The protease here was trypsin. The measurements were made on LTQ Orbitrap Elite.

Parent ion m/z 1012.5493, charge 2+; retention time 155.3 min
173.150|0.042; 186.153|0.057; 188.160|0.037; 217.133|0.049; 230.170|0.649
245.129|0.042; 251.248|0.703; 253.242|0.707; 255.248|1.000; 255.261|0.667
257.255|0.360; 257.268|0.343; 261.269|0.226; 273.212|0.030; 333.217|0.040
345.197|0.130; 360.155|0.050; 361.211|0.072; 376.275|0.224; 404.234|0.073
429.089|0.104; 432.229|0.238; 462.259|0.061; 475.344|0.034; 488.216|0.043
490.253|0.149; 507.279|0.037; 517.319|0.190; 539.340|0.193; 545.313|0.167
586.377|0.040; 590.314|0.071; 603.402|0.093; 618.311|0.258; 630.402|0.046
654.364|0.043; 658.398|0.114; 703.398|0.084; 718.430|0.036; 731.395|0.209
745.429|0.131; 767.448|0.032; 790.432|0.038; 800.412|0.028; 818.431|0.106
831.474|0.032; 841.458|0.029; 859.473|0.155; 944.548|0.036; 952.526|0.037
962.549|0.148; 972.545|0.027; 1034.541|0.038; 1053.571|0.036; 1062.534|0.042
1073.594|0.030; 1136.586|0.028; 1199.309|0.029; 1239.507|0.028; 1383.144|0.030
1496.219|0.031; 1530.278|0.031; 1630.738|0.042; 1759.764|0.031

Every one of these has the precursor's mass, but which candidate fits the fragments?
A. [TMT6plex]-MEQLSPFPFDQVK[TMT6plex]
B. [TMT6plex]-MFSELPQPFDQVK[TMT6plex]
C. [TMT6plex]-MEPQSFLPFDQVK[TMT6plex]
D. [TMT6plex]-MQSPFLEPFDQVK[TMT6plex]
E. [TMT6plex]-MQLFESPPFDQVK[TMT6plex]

A, i.e. [TMT6plex]-MEQLSPFPFDQVK[TMT6plex]. Compare the matched b and y ions: 10 for A, 7 for B, 8 for C, 7 for D and 7 for E.

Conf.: secure, 99%
Ions assigned:
y1: 376.275
y2: 475.344
y3: 603.402
y4: 718.430
y6: 962.549
b1: 361.211
b2: 490.253
b3: 618.311
b4: 731.395
b5: 818.431
y3-17: 586.377
y6-18: 944.548
b5-18: 800.412
a1: 333.217
a2: 462.259
a3: 590.314
a4: 703.398
a5: 790.432
intact tag: 230.170